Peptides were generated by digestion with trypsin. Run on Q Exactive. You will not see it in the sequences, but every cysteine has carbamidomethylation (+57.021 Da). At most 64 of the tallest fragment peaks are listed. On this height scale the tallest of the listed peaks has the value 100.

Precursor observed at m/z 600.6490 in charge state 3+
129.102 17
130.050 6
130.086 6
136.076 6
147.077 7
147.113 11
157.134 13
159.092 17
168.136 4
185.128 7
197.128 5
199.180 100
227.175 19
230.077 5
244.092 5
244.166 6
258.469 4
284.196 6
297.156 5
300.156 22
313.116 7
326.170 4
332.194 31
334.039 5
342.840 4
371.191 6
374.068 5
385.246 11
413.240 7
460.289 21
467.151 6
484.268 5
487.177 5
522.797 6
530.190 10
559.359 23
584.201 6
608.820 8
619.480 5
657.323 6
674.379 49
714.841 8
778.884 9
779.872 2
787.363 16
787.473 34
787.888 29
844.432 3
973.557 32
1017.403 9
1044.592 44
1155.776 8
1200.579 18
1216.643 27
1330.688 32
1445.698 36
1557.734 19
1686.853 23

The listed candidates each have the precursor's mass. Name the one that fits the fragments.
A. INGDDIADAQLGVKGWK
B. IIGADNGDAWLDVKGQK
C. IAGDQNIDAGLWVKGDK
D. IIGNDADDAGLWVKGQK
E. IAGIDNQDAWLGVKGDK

Candidate B: IIGADNGDAWLDVKGQK. A count of matched b and y ions gives 3 for A, 16 for B, 4 for C, 9 for D and 8 for E.

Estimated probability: 0.99
What each peak is:
147.11 y1
332.19 y3
460.29 y4
559.36 y5
674.38 y6
787.47 y7
973.56 y8
1044.59 y9
522.80 y9²⁺
1216.64 y11
608.82 y11²⁺
1330.69 y12
1445.70 y13
1686.85 y16
227.18 b2
284.20 b3
129.10 y1-H2O
130.09 y1-NH3
657.32 y12-NH3²⁺
714.84 y13-NH3²⁺
778.88 y15-NH3²⁺
199.18 a2
230.08 internal-DN
244.09 internal-GAD
159.09 immonium W